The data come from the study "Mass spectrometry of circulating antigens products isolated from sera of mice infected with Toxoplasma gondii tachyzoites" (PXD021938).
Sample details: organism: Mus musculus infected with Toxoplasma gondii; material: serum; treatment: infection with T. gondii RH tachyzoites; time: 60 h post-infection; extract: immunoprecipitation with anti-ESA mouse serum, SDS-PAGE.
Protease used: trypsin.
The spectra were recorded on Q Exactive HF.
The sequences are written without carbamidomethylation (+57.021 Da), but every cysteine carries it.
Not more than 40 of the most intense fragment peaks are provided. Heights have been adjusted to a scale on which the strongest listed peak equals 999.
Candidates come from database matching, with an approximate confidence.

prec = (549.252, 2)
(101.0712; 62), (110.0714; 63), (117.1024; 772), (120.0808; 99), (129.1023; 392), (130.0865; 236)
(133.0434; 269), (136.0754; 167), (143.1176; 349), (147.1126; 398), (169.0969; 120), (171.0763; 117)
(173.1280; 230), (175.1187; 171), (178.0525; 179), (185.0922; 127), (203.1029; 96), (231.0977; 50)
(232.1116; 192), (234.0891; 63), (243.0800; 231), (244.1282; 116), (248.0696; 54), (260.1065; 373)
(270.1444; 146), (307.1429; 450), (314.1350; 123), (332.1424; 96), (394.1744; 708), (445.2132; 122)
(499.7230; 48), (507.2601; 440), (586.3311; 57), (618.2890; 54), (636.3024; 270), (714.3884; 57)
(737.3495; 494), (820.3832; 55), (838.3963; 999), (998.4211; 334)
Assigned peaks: 838.3963 y7, 394.1744 y3, 737.3495 y6, 307.1429 y2, 507.2601 y4, 147.1126 y1, 129.1023 y1-18, 260.1065 b2, 998.4211 y8, 636.3024 y5, 133.0434 imm C(cam), 130.0865 y1-17, 232.1116 a2, 185.0922 internal TT-18, 314.1350 internal TTE-18, 203.1029 internal TT, 332.1424 internal TTE, 820.3832 y7-18, 248.0696 internal SC, 618.2890 y5-18, 231.0977 internal TE
Proposed sequence: VCTTELSCK (confident)
PTMs: only the fixed ones
Chemical formula: C43H76N12O17S2
Explained intensity: 66%
Bond coverage: 8 of 8
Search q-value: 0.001
Precursor neutral mass: 1096.489 Da
Residues the ladder does not order: none